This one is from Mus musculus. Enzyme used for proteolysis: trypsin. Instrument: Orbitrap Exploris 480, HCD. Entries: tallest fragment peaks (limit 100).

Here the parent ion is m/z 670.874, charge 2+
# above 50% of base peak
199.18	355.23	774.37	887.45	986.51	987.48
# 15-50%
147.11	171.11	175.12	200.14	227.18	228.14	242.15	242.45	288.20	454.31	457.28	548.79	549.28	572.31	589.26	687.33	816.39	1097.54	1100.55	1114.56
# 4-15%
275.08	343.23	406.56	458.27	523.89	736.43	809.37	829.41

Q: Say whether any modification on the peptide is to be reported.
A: No, none.

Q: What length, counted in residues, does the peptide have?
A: It contains 13 residues.

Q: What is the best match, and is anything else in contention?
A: ILQVLSDDGGPVK 99%

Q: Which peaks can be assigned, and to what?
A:
147.11  y1 +K
343.23  y3 +PV
457.28  y5 +GG
572.31  y6 +D
687.33  y7 +D
774.37  y8 +S
887.45  y9 +L
986.51  y10 +V
1114.56  y11 +Q
227.18  b2 +IL
355.23  b3 +Q
454.31  b4 +V
1097.54  y11-NH3
548.79  y11-H2O^2
549.28  y11-NH3^2
199.18  a2
200.14  internal QV-CO
228.14  internal QV
242.15  internal LQ

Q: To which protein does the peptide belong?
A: Z-DNA-binding protein 1 (Zbp1, Q9QY24), residues 18 to 30.